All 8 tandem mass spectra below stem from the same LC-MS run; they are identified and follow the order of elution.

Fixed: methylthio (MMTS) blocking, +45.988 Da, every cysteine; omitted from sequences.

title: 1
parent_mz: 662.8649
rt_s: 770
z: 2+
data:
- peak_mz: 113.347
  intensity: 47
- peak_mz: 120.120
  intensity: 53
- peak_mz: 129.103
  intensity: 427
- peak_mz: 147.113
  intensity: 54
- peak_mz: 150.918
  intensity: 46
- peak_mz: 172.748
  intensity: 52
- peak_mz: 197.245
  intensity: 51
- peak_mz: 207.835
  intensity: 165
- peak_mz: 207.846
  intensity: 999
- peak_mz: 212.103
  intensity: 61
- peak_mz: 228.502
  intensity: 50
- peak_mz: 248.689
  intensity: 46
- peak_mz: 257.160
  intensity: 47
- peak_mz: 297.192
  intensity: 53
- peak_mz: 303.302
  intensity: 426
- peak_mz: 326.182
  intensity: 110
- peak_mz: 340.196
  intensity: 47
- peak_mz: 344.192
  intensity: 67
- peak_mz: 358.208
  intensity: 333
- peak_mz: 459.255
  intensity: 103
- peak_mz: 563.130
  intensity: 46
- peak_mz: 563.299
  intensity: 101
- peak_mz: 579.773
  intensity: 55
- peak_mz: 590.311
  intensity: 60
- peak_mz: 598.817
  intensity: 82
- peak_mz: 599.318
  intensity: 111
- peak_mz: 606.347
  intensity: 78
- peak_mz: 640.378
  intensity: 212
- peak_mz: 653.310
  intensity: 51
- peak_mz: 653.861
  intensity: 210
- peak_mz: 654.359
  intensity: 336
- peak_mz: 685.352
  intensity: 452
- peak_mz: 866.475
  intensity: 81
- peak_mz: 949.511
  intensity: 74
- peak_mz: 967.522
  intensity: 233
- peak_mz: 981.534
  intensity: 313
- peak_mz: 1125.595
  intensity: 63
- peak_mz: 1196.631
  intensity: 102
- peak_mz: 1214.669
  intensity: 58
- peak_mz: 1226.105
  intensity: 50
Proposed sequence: KAGSPAKPETPNK
Match probability: 99%
Lower-ranked matches: none
Precursor neutral mass: 1323.715 Da
Fragment annotation:
129.103	y1-18
147.113	y1
212.103	internal-PN
257.160	b3
297.192	internal-PAK
326.182	b4-18
340.196	y3-18
344.192	b4
358.208	y3
459.255	y4
563.299	y11(2+)
590.311	y12-17(2+)
598.817	y12(2+)
599.318	y12(2+) iso1
640.378	b7
653.861	precursor-18(2+)
654.359	precursor-17(2+)
685.352	y6
866.475	b9
949.511	b10-18
967.522	b10
981.534	y9
1125.595	y11
1196.631	y12

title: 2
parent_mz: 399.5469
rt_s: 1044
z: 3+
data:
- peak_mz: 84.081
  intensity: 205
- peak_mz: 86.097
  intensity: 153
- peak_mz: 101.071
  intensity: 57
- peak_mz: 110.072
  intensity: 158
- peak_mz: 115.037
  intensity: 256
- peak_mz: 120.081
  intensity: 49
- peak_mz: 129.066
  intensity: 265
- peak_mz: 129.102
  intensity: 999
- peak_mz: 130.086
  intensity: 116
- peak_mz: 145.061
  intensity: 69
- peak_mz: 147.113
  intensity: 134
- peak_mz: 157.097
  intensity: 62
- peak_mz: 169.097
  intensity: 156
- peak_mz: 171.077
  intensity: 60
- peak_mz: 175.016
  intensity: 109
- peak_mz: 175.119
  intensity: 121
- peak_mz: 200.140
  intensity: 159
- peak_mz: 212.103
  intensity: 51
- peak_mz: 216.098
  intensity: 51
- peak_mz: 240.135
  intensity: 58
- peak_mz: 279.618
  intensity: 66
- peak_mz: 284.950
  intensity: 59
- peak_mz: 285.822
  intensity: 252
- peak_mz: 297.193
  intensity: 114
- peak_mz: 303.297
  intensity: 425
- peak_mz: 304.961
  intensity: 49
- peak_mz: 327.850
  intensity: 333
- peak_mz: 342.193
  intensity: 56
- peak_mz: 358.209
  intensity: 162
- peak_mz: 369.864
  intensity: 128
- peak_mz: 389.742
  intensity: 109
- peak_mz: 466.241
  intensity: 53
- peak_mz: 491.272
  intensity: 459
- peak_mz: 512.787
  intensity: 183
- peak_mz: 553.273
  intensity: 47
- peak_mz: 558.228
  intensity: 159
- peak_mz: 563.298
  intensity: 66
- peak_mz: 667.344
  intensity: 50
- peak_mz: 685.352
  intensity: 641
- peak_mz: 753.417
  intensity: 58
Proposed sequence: AGSPAKPETPNK
Match probability: 99%
Lower-ranked matches: none
Precursor neutral mass: 1195.619 Da
Fragment annotation:
84.081	imm(K-17)
101.071	a2
129.066	b2
129.102	y1-18
130.086	y1-17
147.113	y1
216.098	b3
297.193	internal-PAK
327.850	y9(3+)
358.209	y3
491.272	y9(2+)
563.298	y11(2+)
667.344	y6-18
685.352	y6

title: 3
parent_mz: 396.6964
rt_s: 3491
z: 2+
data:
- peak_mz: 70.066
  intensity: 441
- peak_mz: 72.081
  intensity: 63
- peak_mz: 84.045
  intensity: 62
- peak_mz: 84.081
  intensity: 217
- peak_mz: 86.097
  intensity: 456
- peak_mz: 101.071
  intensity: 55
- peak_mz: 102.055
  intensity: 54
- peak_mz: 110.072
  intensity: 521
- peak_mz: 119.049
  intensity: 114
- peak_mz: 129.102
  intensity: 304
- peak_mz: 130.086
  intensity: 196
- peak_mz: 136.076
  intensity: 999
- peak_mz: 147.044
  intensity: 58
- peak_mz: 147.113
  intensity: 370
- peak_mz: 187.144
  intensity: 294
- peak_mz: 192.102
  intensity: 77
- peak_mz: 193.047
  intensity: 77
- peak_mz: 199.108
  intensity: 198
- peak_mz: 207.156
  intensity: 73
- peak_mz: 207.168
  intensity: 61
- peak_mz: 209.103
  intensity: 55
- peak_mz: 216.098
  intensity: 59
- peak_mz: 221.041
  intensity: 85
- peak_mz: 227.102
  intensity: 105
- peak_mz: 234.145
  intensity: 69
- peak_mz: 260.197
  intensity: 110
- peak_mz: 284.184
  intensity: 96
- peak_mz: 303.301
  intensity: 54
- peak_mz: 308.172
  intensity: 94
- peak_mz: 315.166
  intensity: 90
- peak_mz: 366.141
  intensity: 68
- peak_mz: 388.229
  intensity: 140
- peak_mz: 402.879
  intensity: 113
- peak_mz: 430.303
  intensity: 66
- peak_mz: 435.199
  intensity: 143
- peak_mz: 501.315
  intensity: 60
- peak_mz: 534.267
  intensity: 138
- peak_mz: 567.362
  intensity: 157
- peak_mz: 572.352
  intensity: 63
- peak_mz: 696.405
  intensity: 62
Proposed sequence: CAALGGVR
Match probability: 90%
Lower-ranked matches: none
Precursor neutral mass: 791.378 Da
Fragment annotation:
72.081	imm(V)
86.097	imm(L/I)
193.047	a2
221.041	b2
388.229	y4
501.315	y5
572.352	y6

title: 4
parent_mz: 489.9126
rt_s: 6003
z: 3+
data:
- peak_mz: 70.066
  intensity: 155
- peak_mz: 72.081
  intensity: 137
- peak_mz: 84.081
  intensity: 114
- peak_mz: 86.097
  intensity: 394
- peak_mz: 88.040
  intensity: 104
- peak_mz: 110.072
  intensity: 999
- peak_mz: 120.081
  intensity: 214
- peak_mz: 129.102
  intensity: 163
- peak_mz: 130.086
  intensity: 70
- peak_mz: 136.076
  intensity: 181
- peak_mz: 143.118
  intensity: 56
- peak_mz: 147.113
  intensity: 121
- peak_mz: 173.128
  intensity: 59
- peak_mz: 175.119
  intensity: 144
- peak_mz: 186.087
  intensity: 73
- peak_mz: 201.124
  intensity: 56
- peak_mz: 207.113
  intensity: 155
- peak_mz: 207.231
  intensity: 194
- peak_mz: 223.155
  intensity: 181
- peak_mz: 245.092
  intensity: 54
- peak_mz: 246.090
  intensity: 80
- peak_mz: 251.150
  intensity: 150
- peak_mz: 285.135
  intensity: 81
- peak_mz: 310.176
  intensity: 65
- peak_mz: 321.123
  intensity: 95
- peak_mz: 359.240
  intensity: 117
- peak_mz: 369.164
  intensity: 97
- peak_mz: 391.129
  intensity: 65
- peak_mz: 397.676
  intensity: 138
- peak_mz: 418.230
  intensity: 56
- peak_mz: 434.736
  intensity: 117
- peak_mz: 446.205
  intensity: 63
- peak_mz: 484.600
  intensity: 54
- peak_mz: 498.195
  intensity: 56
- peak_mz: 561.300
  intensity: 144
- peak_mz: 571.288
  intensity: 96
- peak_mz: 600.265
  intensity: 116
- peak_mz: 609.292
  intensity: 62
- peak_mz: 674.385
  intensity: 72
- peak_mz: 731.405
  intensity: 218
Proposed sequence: HLSLCHGLSDLAR
Match probability: 99%
Lower-ranked matches: none
Precursor neutral mass: 1466.716 Da
Fragment annotation:
86.097	imm(L/I)
88.040	imm(D)
110.072	imm(H)
173.128	internal-LS-28
175.119	y1
201.124	internal-LS
223.155	a2
251.150	b2
359.240	y3
369.164	b6(2+)
397.676	b7(2+)
434.736	y8(2+)
561.300	y5
600.265	b5
609.292	y11(2+)
674.385	y6
731.405	y7

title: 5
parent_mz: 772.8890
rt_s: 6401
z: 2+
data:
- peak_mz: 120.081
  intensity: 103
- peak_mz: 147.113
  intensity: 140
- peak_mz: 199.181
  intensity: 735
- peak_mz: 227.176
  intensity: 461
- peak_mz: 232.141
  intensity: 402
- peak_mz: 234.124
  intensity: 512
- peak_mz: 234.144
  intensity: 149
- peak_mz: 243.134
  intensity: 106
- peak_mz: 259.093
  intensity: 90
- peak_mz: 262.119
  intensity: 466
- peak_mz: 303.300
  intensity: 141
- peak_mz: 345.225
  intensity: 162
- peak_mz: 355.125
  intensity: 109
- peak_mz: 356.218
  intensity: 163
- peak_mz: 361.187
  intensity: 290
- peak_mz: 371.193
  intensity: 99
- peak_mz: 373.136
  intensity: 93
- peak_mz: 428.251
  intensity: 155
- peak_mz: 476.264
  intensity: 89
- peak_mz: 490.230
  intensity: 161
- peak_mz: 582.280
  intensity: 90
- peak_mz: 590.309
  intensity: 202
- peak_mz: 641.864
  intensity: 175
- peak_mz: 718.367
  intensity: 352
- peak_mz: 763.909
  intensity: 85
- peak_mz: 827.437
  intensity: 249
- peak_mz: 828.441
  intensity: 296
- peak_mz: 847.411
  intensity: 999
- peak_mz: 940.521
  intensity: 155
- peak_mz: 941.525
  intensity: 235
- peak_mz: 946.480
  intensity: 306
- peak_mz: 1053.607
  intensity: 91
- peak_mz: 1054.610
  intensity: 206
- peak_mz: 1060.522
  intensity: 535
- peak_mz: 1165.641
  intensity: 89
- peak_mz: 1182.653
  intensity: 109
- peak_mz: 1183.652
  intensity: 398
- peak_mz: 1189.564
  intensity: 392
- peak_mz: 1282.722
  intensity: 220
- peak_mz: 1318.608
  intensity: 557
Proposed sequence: LLEENVEQNMIGR
Match probability: 99%
Lower-ranked matches: none
Precursor neutral mass: 1543.763 Da
Fragment annotation:
199.181	a2
227.176	b2
232.141	y2
243.134	internal-LE
259.093	internal-EE
345.225	y3
355.125	internal-EEN-18
356.218	b3
373.136	internal-EEN
476.264	y4
582.280	b5-17
590.309	y5
718.367	y6
847.411	y7
946.480	y8
1060.522	y9
1189.564	y10
1318.608	y11
Likely co-fragmented peptide: NFVELISHQQLSK, 2+, precursor 771.92. Ions: y1 147.113, y2 234.144, b2 262.119, b3 361.187, b4 490.230, y7 827.437, y8 940.521, y9 1053.607, y10 1182.653

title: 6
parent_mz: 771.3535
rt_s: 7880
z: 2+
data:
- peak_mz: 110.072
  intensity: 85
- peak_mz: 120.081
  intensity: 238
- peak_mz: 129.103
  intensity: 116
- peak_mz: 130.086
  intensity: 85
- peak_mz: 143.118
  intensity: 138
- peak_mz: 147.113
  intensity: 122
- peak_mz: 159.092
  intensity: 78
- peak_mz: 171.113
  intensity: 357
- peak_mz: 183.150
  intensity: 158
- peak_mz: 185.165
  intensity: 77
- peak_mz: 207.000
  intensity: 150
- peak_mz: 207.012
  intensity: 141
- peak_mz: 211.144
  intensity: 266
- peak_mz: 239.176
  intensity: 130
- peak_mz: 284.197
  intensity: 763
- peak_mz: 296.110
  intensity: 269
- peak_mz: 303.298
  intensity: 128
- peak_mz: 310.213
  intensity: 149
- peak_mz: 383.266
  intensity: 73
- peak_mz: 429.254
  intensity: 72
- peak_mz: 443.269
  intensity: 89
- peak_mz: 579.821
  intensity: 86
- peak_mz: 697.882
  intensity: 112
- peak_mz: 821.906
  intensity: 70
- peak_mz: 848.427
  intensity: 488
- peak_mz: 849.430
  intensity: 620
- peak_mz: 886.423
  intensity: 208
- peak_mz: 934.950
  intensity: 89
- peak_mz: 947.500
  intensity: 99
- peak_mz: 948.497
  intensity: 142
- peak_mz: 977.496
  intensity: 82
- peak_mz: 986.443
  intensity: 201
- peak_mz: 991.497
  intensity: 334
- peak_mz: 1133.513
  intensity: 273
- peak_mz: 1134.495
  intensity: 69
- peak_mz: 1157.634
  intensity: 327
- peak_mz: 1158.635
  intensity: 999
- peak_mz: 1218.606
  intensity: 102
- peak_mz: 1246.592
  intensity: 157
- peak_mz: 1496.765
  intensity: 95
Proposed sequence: DVEREDIEFICK
Match probability: 90%
Lower-ranked matches: none
Precursor neutral mass: 1540.692 Da
Fragment annotation:
120.081	imm(F)
129.103	y1-18
130.086	y1-17
147.113	y1
296.110	y2
986.443	b8
1133.513	b9
1218.606	a10
1246.592	b10

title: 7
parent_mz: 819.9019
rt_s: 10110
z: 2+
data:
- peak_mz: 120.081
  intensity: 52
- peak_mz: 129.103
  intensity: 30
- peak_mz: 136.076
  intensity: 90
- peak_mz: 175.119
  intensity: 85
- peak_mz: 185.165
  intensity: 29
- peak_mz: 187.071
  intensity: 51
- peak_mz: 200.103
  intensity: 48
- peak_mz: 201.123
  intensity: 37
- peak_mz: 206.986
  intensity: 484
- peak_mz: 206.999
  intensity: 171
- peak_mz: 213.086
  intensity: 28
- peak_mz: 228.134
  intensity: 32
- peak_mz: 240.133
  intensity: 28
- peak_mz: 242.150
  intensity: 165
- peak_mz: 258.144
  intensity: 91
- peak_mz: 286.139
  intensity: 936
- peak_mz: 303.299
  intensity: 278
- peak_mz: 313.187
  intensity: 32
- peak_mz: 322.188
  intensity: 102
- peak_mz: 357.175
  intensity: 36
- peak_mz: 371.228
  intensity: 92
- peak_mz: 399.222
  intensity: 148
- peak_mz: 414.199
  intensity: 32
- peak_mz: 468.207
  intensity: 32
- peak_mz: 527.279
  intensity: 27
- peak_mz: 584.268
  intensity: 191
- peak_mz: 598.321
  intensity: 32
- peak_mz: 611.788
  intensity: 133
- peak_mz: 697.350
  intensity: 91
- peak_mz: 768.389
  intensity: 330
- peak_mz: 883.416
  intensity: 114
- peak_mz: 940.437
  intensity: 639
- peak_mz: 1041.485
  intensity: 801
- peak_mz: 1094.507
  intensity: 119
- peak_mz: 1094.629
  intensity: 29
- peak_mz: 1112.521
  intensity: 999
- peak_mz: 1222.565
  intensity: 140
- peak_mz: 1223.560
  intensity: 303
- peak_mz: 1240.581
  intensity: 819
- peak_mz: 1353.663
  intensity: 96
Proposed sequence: ADVIQATGDAICIFR
Match probability: 99%
Lower-ranked matches: none
Precursor neutral mass: 1637.789 Da
Fragment annotation:
120.081	imm(F)
175.119	y1
187.071	b2
200.103	internal-QA
242.150	internal-IQ
258.144	a3
286.139	b3
313.187	internal-IQA
322.188	y2
357.175	internal-GDAI
371.228	a4
399.222	b4
527.279	b5
584.268	y4
598.321	b6
611.788	y11-18(2+)
697.350	y5
768.389	y6
883.416	y7
940.437	y8
1041.485	y9
1094.507	y10-18
1112.521	y10
1222.565	y11-18
1223.560	y11-17
1240.581	y11
1353.663	y12

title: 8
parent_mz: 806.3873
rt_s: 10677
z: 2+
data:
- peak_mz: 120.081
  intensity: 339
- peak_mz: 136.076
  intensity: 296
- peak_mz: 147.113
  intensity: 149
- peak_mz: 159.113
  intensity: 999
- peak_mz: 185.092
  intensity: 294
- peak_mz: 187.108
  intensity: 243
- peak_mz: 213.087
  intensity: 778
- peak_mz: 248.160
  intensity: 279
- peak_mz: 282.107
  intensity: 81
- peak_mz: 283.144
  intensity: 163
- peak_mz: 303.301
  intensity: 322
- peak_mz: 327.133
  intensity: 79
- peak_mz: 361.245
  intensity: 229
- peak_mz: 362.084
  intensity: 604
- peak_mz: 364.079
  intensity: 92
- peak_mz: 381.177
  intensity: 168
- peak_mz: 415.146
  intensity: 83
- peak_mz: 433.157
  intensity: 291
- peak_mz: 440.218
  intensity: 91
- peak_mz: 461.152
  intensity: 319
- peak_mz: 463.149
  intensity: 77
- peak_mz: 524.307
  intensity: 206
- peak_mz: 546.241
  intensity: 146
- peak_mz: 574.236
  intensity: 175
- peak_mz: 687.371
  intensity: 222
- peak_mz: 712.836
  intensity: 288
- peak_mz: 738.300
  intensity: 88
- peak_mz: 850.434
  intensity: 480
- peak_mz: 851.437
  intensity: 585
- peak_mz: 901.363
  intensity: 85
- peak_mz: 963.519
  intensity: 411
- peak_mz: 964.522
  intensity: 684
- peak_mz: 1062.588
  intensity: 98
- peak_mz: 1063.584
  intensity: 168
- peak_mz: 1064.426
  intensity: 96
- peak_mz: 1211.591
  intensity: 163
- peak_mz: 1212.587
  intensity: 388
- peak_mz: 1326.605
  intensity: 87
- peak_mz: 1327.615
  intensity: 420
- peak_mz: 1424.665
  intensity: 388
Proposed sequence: TVAECVLYYYLTK
Match probability: 90%
Lower-ranked matches: none
Precursor neutral mass: 1610.760 Da
Fragment annotation:
136.076	imm(Y)
147.113	y1
248.160	y2
361.245	y3
440.218	internal-LYY
524.307	y4
687.371	y5
850.434	y6
963.519	y7
1062.588	y8
1211.591	y9

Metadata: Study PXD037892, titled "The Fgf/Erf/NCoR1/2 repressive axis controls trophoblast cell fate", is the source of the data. Derived from Mus musculus. Sample details: strain: TSGFP trophoblast stem cell line; material: trophoblast stem cells; genotype: Tbl1x-3xFlag overexpression; treatment: PD0325901; dose: 3 µM; extract: anti-FLAG co-immunoprecipitation of nuclear extract, on-bead digest; method: Q Exactive HF. Digestion was done with trypsin. Which fragmentation method? HCD.